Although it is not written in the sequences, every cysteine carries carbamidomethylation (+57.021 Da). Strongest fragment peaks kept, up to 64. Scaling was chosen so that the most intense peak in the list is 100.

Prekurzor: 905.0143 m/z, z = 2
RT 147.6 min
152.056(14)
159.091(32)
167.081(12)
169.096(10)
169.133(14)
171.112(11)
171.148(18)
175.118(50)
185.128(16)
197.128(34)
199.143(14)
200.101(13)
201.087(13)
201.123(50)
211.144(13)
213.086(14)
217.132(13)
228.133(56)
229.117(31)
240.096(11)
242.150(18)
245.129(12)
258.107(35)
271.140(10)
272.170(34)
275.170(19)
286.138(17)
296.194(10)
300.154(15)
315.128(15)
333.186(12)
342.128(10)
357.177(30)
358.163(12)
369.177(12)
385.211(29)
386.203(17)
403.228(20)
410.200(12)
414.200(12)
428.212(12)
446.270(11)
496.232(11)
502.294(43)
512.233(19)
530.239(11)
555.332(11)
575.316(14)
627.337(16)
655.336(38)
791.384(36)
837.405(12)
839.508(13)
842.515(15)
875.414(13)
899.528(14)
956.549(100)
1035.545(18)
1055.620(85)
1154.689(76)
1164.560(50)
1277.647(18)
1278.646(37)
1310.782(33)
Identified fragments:
275.170 → y3 +AGK
403.228 → y4 +Q
502.294 → y5 +V
842.515 → y9
899.528 → y10 +G
956.549 → y11 +G
1055.620 → y12 +V
1154.689 → y13 +V
1310.782 → y15 +GV
242.150 → b3 +AAV
655.336 → b7
386.203 → y4-NH3
228.133 → int. GVA
271.140 → int. VGGG
286.138 → int. EGV
315.128 → int. QEG
357.177 → int. VQE
414.200 → int. VQEG
428.212 → int. AVQE
Suggested sequence: AAVQEGVVVGGGVALVQAGK - 99%
Monoisotopic mass: 1808.0156 Da | Bonds covered: 10 of 19 | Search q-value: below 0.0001 | Source protein: Chaperonin GroEL (groEL, Q5LV15) | Order not shown by the fragments: A1-V3, Q4-E5, G6-V7, G12-L15, A18-K20
Likely also present: DLETALMELSEELASR, 2+, precursor 903.94. Ions: y1 175.118, b2 229.117, y3 333.186, b3 358.163, y4 446.270, y5 575.316, y7 791.384, y10 1164.560

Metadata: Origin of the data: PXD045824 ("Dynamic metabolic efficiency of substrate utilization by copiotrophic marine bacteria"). The study covers Alteromonas macleodii and Ruegeria pomeroyi DSS-3. Recorded for this sample: strain: DSS-3; material: cells; medium: glucose + acetate. Cleaved with trypsin. The instrument used was Orbitrap Fusion.